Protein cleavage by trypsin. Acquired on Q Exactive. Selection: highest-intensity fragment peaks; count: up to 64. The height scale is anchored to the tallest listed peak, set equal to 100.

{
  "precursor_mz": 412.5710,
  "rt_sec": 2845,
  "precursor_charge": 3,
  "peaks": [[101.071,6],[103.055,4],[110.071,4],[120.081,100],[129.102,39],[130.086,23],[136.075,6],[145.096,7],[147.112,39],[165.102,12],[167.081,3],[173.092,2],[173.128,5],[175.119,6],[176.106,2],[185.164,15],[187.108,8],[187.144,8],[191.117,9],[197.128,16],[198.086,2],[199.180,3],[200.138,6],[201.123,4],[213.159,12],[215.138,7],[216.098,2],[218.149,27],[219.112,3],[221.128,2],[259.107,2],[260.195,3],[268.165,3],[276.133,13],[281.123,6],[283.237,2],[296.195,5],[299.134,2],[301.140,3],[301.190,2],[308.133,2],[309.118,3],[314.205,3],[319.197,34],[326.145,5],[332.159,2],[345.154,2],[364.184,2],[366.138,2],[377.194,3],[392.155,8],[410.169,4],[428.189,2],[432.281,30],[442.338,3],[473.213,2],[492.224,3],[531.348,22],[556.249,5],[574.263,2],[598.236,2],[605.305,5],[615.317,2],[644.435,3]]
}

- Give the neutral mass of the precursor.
  Evaluating 3 × (m/z − 1.00728) gives 1234.691 Da.

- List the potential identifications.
  #1 FQGGTTLVLTAK (99%)

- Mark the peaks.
  101.07 (Imm-Q), 120.08 (Imm-F), 129.10 (y1-H2O), 130.09 (y1-NH3), 145.10 (int(TA-CO)), 147.11 (y1), 173.09 (int(TA)), 185.16 (int(LV-CO)), 187.14 (int(TL-CO)), 197.13 (int(TL-H2O)), 198.09 (int(GGT-H2O)), 200.14 (y2-H2O), 201.12 (y2-NH3), 213.16 (int(LV)), 215.14 (int(TL)), 216.10 (int(GGT)), 218.15 (y2), 259.11 (b2-NH3), 276.13 (b2), 301.19 (y3-H2O), 314.21 (y6-NH3^2), 319.20 (y3), 432.28 (y4), 473.21 (b5-H2O), 531.35 (y5), 574.26 (b6-H2O), 644.44 (y6)

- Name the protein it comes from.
  ABC transporter substrate-binding protein PnrA-like domain-containing protein (HMPREF9195_00118, A0AA87THL6, Treponema medium), residues 308 to 319.

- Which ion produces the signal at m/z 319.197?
  m/z 319.197 = y3; the last 3 residues (TAK), charge 1+.